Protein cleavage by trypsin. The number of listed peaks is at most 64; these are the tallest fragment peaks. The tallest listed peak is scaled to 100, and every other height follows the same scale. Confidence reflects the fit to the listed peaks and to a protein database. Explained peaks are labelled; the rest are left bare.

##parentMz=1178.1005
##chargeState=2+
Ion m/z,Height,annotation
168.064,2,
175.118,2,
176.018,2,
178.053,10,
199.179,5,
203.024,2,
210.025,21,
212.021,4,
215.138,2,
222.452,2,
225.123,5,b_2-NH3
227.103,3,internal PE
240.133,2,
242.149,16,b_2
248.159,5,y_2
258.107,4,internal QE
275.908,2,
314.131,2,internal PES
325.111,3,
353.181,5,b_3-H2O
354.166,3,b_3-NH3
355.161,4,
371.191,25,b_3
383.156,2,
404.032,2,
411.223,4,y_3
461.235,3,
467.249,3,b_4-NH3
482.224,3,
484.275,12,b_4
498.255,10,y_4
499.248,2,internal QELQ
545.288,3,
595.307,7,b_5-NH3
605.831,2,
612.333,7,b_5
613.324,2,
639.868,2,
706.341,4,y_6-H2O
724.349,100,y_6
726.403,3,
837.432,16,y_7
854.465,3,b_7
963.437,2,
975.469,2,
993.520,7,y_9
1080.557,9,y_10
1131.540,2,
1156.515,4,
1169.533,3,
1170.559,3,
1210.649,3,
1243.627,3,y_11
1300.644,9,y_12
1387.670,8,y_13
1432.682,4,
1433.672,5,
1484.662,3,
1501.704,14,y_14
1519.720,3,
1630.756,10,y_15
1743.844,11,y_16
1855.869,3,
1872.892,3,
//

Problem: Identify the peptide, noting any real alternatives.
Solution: LQELQLENSGYSGVIPESYTK
P(correct): 0.90

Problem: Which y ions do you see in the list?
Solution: y2, y3, y4, y6, y7, y9, y10, y11, y12, y13, y14, y15 and y16.

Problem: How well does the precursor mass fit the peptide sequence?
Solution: Against the calculated m/z of 1178.0894, the error is +9.5 ppm.

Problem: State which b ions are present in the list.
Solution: b2, b3, b4, b5 and b7.

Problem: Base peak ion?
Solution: The signal at m/z 724.349 is annotated y_6: the last 6 residues (PESYTK), charge 1+.